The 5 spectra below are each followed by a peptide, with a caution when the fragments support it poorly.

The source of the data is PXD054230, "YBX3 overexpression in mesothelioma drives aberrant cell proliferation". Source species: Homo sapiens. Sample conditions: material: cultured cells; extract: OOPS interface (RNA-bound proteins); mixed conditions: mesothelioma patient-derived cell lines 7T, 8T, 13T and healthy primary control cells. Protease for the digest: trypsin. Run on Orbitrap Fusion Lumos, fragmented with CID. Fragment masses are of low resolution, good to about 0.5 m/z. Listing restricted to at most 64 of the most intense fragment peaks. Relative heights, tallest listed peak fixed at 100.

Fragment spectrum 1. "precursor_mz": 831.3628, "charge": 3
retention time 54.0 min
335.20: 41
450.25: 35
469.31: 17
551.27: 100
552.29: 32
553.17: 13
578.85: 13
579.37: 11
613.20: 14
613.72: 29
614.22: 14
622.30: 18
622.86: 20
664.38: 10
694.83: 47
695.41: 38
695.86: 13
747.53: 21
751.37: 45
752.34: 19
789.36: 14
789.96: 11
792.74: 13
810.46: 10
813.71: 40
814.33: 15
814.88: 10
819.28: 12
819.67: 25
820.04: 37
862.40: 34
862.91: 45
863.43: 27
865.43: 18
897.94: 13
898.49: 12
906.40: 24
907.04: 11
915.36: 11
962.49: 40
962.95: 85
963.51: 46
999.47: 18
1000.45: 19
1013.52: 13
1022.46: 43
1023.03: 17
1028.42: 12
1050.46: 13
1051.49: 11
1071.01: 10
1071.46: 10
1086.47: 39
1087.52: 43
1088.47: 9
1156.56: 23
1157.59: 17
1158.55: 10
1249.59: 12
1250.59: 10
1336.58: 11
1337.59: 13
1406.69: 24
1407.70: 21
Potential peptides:
1. [TMTpro]-GQTNC[Carbamidomethyl]YQSYSTM[Oxidation]SITDC[Carbamidomethyl]R 99%
Modifications: a TMTpro tag on the N-terminus, carbamidomethylation on C5, oxidation on M12 and carbamidomethylation on C17
Species: Bos taurus
Termini: one end was not made by the enzyme
Order taken from the database: G1-C5, C17-R18
Peak assignments:
335.20: 41 <y2>
450.25: 35 <y3>
469.31: 17 <?>
551.27: 100 <y4>
552.29: 32 <y4 M+1>
553.17: 13 <?>
578.85: 13 <?>
579.37: 11 <?>
613.20: 14 <?>
613.72: 29 <?>
614.22: 14 <?>
622.30: 18 <?>
622.86: 20 <?>
664.38: 10 <y5>
694.83: 47 <b9-H2O 2+>
695.41: 38 <?>
695.86: 13 <?>
747.53: 21 <b10 2+>
751.37: 45 <y6>
752.34: 19 <y6 M+1>
789.36: 14 <?>
789.96: 11 <?>
792.74: 13 <?>
810.46: 10 <?>
813.71: 40 <?>
814.33: 15 <y13 2+>
814.88: 10 <?>
819.28: 12 <?>
819.67: 25 <?>
820.04: 37 <?>
862.40: 34 <b12-H2O 2+>
862.91: 45 <?>
863.43: 27 <?>
865.43: 18 <b5>
897.94: 13 <?>
898.49: 12 <y7>
906.40: 24 <?>
907.04: 11 <?>
915.36: 11 <?>
962.49: 40 <b14-H2O 2+>
962.95: 85 <?>
963.51: 46 <?>
999.47: 18 <y8>
1000.45: 19 <?>
1013.52: 13 <?>
1022.46: 43 <?>
1023.03: 17 <?>
1028.42: 12 <b6>
1050.46: 13 <?>
1051.49: 11 <?>
1071.01: 10 <?>
1071.46: 10 <?>
1086.47: 39 <y9>
1087.52: 43 <?>
1088.47: 9 <?>
1156.56: 23 <b7>
1157.59: 17 <b7 M+1>
1158.55: 10 <?>
1249.59: 12 <y10>
1250.59: 10 <y10 M+1>
1336.58: 11 <y11>
1337.59: 13 <?>
1406.69: 24 <b9>
1407.70: 21 <b9 M+1>

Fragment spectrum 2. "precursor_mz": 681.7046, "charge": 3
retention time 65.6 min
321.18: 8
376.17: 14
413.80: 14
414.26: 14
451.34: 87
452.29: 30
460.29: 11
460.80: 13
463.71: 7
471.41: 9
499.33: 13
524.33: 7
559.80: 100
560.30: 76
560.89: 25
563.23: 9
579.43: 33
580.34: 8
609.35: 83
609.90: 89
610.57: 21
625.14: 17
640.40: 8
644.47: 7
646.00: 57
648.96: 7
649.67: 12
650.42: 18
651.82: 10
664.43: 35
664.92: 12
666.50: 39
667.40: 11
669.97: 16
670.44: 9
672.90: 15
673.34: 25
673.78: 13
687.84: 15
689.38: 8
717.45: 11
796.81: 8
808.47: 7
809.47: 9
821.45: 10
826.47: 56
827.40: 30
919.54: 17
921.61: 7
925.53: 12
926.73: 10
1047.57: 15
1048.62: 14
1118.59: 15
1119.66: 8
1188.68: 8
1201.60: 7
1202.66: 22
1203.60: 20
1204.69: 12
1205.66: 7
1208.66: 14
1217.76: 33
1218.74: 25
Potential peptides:
1. [TMTpro]-ESLADVQAVC[Carbamidomethyl]SQK[TMTpro] 99%
Modifications: a TMTpro tag on the N-terminus, carbamidomethylation on C10 and a TMTpro tag on K13
Species: Bos taurus
Termini: one end was not made by the enzyme
Order taken from the database: E1-A4, D5-V6
Peak assignments:
321.18: 8 <?>
376.17: 14 <?>
413.80: 14 <y4 2+>
414.26: 14 <?>
451.34: 87 <y1>
452.29: 30 <y1 M+1>
460.29: 11 <b6 2+>
460.80: 13 <?>
463.71: 7 <?>
471.41: 9 <?>
499.33: 13 <?>
524.33: 7 <b7 2+>
559.80: 100 <b8 2+>
560.30: 76 <?>
560.89: 25 <?>
563.23: 9 <?>
579.43: 33 <y2>
580.34: 8 <y2 M+1>
609.35: 83 <b9 2+>
609.90: 89 <?>
610.57: 21 <?>
625.14: 17 <?>
640.40: 8 <?>
644.47: 7 <?>
646.00: 57 <?>
648.96: 7 <?>
649.67: 12 <?>
650.42: 18 <?>
651.82: 10 <?>
664.43: 35 <?>
664.92: 12 <?>
666.50: 39 <y3>
667.40: 11 <y3 M+1>
669.97: 16 <y9 2+>
670.44: 9 <?>
672.90: 15 <?>
673.34: 25 <?>
673.78: 13 <?>
687.84: 15 <?>
689.38: 8 <b10 2+>
717.45: 11 <?>
796.81: 8 <?>
808.47: 7 <y4-H2O>
809.47: 9 <y4-NH3>
821.45: 10 <?>
826.47: 56 <y4>
827.40: 30 <y4 M+1>
919.54: 17 <b6>
921.61: 7 <?>
925.53: 12 <y5>
926.73: 10 <?>
1047.57: 15 <b7>
1048.62: 14 <?>
1118.59: 15 <b8>
1119.66: 8 <b8 M+1>
1188.68: 8 <?>
1201.60: 7 <?>
1202.66: 22 <?>
1203.60: 20 <?>
1204.69: 12 <?>
1205.66: 7 <?>
1208.66: 14 <?>
1217.76: 33 <b9>
1218.74: 25 <b9 M+1>

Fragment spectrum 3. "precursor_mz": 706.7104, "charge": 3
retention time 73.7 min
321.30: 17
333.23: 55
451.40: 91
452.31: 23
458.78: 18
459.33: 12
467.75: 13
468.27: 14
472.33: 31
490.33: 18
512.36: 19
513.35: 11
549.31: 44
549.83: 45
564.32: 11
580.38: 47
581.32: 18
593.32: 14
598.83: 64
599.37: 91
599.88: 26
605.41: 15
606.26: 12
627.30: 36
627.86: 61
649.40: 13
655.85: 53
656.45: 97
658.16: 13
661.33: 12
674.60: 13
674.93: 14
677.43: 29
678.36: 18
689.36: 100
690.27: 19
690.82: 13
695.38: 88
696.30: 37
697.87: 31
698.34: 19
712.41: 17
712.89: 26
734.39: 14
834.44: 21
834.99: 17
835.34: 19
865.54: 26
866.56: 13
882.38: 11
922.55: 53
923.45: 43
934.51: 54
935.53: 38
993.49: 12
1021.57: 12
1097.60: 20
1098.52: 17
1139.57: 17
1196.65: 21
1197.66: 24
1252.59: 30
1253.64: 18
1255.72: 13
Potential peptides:
1. [TMTpro]-N[Deamidated]QDATVYVGGLDEK[TMTpro] 75%
2. [TMTpro]-NQ[Deamidated]DATVYVGGLDEK[TMTpro] 15%
Too few site-determining ions to place the modification firmly.
Species: Homo sapiens
Peak assignments, taking the likeliest candidate:
321.30: 17 <?>
333.23: 55 <?>
451.40: 91 <y1>
452.31: 23 <y1 M+1>
458.78: 18 <?>
459.33: 12 <?>
467.75: 13 <?>
468.27: 14 <?>
472.33: 31 <?>
490.33: 18 <?>
512.36: 19 <?>
513.35: 11 <?>
549.31: 44 <b7 2+>
549.83: 45 <?>
564.32: 11 <?>
580.38: 47 <y2>
581.32: 18 <y2 M+1>
593.32: 14 <y8 2+>
598.83: 64 <b8 2+>
599.37: 91 <?>
599.88: 26 <?>
605.41: 15 <?>
606.26: 12 <?>
627.30: 36 <b9 2+>
627.86: 61 <?>
649.40: 13 <?>
655.85: 53 <b10 2+>
656.45: 97 <?>
658.16: 13 <?>
661.33: 12 <?>
674.60: 13 <?>
674.93: 14 <?>
677.43: 29 <y3-H2O>
678.36: 18 <?>
689.36: 100 <?>
690.27: 19 <?>
690.82: 13 <?>
695.38: 88 <y3>
696.30: 37 <y3 M+1>
697.87: 31 <?>
698.34: 19 <?>
712.41: 17 <b11 2+>
712.89: 26 <?>
734.39: 14 <b4>
834.44: 21 <b13 2+>
834.99: 17 <?>
835.34: 19 <?>
865.54: 26 <y5>
866.56: 13 <y5 M+1>
882.38: 11 <?>
922.55: 53 <y6>
923.45: 43 <?>
934.51: 54 <b6>
935.53: 38 <b6 M+1>
993.49: 12 <?>
1021.57: 12 <y7>
1097.60: 20 <b7>
1098.52: 17 <b7 M+1>
1139.57: 17 <?>
1196.65: 21 <b8>
1197.66: 24 <?>
1252.59: 30 <?>
1253.64: 18 <?>
1255.72: 13 <?>

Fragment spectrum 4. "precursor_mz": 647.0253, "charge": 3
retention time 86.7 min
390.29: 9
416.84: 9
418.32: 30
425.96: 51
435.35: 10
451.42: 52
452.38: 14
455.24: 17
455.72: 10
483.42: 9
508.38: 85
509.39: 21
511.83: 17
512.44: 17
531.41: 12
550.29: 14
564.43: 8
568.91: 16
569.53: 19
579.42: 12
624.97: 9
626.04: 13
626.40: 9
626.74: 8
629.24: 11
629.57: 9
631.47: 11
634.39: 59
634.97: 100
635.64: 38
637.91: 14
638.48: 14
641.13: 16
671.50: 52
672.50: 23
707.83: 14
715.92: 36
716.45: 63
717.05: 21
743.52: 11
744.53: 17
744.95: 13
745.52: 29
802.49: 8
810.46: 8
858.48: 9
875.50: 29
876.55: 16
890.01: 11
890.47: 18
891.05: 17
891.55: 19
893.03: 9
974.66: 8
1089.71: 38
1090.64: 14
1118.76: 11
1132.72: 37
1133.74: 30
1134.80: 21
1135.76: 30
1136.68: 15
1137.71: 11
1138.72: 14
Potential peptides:
1. [TMTpro]-ETFQVLNMYGK[TMTpro] as its M+1 isotope 99%
Modifications: a TMTpro tag on the N-terminus and a TMTpro tag on K11
Species: Homo sapiens
Order taken from the database: E1-F3
Peak assignments:
390.29: 9 <?>
416.84: 9 <?>
418.32: 30 <?>
425.96: 51 <?>
435.35: 10 <?>
451.42: 52 <y1>
452.38: 14 <y1 M+1>
455.24: 17 <b5 2+>
455.72: 10 <?>
483.42: 9 <?>
508.38: 85 <y2>
509.39: 21 <y2 M+1>
511.83: 17 <b6 2+>
512.44: 17 <?>
531.41: 12 <?>
550.29: 14 <?>
564.43: 8 <?>
568.91: 16 <b7 2+>
569.53: 19 <?>
579.42: 12 <?>
624.97: 9 <?>
626.04: 13 <?>
626.40: 9 <?>
626.74: 8 <?>
629.24: 11 <y8 2+>
629.57: 9 <?>
631.47: 11 <?>
634.39: 59 <b8 2+>
634.97: 100 <?>
635.64: 38 <?>
637.91: 14 <?>
638.48: 14 <?>
641.13: 16 <?>
671.50: 52 <y3>
672.50: 23 <y3 M+1>
707.83: 14 <?>
715.92: 36 <b9 2+>
716.45: 63 <?>
717.05: 21 <?>
743.52: 11 <?>
744.53: 17 <?>
744.95: 13 <?>
745.52: 29 <?>
802.49: 8 <y4>
810.46: 8 <b4>
858.48: 9 <?>
875.50: 29 <?>
876.55: 16 <?>
890.01: 11 <?>
890.47: 18 <?>
891.05: 17 <?>
891.55: 19 <?>
893.03: 9 <?>
974.66: 8 <?>
1089.71: 38 <?>
1090.64: 14 <?>
1118.76: 11 <?>
1132.72: 37 <?>
1133.74: 30 <?>
1134.80: 21 <?>
1135.76: 30 <?>
1136.68: 15 <?>
1137.71: 11 <?>
1138.72: 14 <?>

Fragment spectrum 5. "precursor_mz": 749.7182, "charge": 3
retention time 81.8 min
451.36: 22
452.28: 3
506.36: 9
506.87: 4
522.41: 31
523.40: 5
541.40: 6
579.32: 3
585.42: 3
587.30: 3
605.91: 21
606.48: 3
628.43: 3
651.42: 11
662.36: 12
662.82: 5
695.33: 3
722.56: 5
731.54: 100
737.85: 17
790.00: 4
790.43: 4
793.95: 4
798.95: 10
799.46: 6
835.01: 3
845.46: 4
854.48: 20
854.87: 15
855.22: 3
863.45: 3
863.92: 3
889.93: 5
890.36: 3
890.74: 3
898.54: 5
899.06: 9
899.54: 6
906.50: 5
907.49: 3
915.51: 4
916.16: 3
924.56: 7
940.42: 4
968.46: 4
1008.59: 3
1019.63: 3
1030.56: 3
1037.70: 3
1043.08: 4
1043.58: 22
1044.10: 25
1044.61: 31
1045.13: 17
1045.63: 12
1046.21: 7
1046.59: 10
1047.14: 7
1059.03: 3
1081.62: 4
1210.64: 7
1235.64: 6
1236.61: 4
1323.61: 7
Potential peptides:
1. [TMTpro]-M[Oxidation]SGGWELELN[Deamidated]GTEAK[TMTpro] 90%
Modifications: a TMTpro tag on the N-terminus, oxidation on M1, deamidation on N10 and a TMTpro tag on K15
Species: Homo sapiens
Order taken from the database: S2-E6, N10-T12
Peak assignments:
451.36: 22 <y1>
452.28: 3 <?>
506.36: 9 <?>
506.87: 4 <?>
522.41: 31 <y2>
523.40: 5 <y2 M+1>
541.40: 6 <b7 2+>
579.32: 3 <?>
585.42: 3 <?>
587.30: 3 <?>
605.91: 21 <b8 2+>
606.48: 3 <?>
628.43: 3 <?>
651.42: 11 <y3>
662.36: 12 <b9 2+>
662.82: 5 <?>
695.33: 3 <?>
722.56: 5 <?>
731.54: 100 <?>
737.85: 17 <?>
790.00: 4 <?>
790.43: 4 <?>
793.95: 4 <?>
798.95: 10 <b12 2+>
799.46: 6 <?>
835.01: 3 <?>
845.46: 4 <?>
854.48: 20 <b13-H2O 2+>
854.87: 15 <?>
855.22: 3 <?>
863.45: 3 <b13 2+>
863.92: 3 <?>
889.93: 5 <?>
890.36: 3 <?>
890.74: 3 <?>
898.54: 5 <y14 2+>
899.06: 9 <?>
899.54: 6 <?>
906.50: 5 <y6-H2O>
907.49: 3 <?>
915.51: 4 <?>
916.16: 3 <?>
924.56: 7 <y6>
940.42: 4 <?>
968.46: 4 <b6>
1008.59: 3 <?>
1019.63: 3 <y7-H2O>
1030.56: 3 <?>
1037.70: 3 <y7>
1043.08: 4 <?>
1043.58: 22 <?>
1044.10: 25 <?>
1044.61: 31 <?>
1045.13: 17 <?>
1045.63: 12 <?>
1046.21: 7 <?>
1046.59: 10 <?>
1047.14: 7 <?>
1059.03: 3 <?>
1081.62: 4 <b7>
1210.64: 7 <b8>
1235.64: 6 <?>
1236.61: 4 <?>
1323.61: 7 <b9>